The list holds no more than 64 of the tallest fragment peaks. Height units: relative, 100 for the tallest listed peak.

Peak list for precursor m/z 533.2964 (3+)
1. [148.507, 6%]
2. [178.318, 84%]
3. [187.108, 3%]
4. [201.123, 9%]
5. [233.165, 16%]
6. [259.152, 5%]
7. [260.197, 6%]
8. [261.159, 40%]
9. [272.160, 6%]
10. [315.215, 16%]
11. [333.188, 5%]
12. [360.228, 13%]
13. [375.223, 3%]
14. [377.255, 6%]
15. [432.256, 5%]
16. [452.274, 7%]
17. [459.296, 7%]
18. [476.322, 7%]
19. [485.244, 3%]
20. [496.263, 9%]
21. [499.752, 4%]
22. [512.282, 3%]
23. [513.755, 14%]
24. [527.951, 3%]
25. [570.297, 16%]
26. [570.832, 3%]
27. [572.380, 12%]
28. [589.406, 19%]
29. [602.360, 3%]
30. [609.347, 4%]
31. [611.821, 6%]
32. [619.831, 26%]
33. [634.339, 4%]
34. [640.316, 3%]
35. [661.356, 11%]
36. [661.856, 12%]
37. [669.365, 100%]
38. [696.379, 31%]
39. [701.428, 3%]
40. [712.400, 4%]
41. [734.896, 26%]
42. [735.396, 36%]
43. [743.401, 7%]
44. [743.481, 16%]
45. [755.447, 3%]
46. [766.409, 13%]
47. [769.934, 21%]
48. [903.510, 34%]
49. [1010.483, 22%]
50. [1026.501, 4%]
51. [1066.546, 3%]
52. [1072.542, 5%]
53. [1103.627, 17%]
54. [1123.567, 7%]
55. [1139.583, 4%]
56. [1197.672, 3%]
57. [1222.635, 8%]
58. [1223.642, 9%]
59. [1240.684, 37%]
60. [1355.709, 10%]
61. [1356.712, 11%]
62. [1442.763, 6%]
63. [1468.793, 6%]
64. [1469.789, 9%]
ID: LFVVIGPC[Carbamidomethyl]SIHDLK
Probability correct: 50%
Could also be: LFVVIGPC[Carbamidomethyl]SIHDIK - 50%
I/L variants: identical fragment masses.
Observed mass: 1596.867 Da
Ion assignments, assuming the first:
* 201.123 = int SI
* 233.165 = a(2)
* 260.197 = y(2)
* 261.159 = b(2)
* 360.228 = b(3)
* 375.223 = y(3)
* 377.255 = c(3)
* 459.296 = b(4)
* 476.322 = c(4)
* 485.244 = y(8)(2+)
* 496.263 = z(4)
* 512.282 = y(4)
* 513.755 = y(9)(2+)
* 570.297 = y(10)(2+)
* 572.380 = b(5)
* 589.406 = c(5)
* 609.347 = z(5)
* 611.821 = z(11)(2+)
* 619.831 = y(11)(2+)
* 661.356 = z(12)(2+)
* 661.856 = z(12)(2+) 13C
* 669.365 = y(12)(2+)
* 696.379 = z(6)
* 712.400 = y(6)
* 734.896 = c(13)(2+)
* 735.396 = c(13)(2+) 13C
* 743.481 = c(7)
* 903.510 = c(8)
* 1010.483 = z(9)
* 1026.501 = y(9)
* 1103.627 = c(10)
* 1123.567 = z(10)
* 1139.583 = y(10)
* 1222.635 = z(11)
* 1223.642 = z(11)+H
* 1240.684 = c(11)
* 1355.709 = c(12)
* 1356.712 = c(12) 13C
* 1468.793 = c(13)
* 1469.789 = z(13)+H

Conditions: Experimental condition: organism: Homo sapiens; method: Orbitrap Fusion Lumos, trypsin digest, EThcD. The digesting enzyme was trypsin. Spectra were acquired by EThcD fragmentation.